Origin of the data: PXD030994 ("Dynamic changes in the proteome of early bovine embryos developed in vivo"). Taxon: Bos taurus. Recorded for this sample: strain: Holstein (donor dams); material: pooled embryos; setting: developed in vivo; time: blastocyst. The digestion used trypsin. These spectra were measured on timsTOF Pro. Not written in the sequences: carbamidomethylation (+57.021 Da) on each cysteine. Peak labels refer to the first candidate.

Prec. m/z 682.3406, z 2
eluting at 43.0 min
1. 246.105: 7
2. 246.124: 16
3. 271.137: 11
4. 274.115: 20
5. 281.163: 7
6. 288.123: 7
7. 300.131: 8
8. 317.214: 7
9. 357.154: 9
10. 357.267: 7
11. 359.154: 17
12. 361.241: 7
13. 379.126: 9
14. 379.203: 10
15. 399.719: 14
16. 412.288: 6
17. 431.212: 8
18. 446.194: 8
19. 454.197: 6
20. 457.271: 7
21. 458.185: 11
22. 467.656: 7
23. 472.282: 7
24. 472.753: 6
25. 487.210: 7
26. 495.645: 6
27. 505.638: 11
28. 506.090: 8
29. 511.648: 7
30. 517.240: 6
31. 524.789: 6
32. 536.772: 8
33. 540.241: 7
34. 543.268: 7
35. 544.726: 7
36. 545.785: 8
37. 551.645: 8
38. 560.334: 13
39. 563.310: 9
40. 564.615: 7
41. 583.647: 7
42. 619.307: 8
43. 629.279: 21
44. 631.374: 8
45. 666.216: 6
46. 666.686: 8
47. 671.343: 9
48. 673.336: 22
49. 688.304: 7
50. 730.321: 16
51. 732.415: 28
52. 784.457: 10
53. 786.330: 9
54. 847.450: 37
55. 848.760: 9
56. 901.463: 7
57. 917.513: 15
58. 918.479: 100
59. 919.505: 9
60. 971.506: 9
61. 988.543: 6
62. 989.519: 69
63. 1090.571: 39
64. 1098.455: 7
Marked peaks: 246.124 a2; 271.137 AAQ internal; 274.115 b2; 357.154 b3-H2O; 359.154 TAAD internal; 361.241 y3; 446.194 b4; 472.282 y4-NH3; 517.240 b5; 536.772 y11-H2O++; 545.785 y11++; 560.334 y5; 631.374 y6; 673.336 parent-H2O++; 732.415 y7; 786.330 b8-H2O; 847.450 y8; 901.463 y9-NH3; 918.479 y9; 971.506 y10-H2O; 989.519 y10; 1090.571 y11
Interpretation: SWTAADTAAQITK, high, 98%
Theoretical neutral mass: 1362.6779 Da
Mass error: -8.3 ppm
Cleavages seen: 8 of 12
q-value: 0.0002
Residues the ladder does not order: S1-W2, A9-Q10, I11-K13